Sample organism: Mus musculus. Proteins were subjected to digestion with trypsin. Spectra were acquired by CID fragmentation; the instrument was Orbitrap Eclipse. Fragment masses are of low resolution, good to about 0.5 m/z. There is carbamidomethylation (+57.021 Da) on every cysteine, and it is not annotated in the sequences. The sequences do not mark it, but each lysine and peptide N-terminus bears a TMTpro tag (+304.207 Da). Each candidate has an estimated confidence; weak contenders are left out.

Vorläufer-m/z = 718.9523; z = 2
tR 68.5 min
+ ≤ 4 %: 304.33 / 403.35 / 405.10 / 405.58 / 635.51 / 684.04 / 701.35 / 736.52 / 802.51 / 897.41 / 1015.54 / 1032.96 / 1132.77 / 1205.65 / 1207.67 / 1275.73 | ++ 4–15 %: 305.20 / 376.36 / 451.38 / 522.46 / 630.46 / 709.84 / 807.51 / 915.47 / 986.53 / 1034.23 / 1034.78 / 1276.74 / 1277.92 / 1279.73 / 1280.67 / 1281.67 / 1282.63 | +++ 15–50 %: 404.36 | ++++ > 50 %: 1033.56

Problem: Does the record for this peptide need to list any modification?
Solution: No, none to report.

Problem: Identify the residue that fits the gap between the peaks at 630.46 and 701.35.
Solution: Spacing 70.89 -> alanine (A), residue mass 71.04.

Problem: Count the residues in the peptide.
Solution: Its length is 8 residues.

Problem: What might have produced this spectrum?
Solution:
1) VPEATLAK, firm

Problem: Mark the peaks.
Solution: a1 376.36, b1 404.36, y1 451.38, y2 522.46, b3 630.46, y3 635.51, b4 701.35, y4 736.52, b5 802.51, y5 807.51, b6 915.47, b7 986.53, y7-H2O 1015.54, y7 1033.56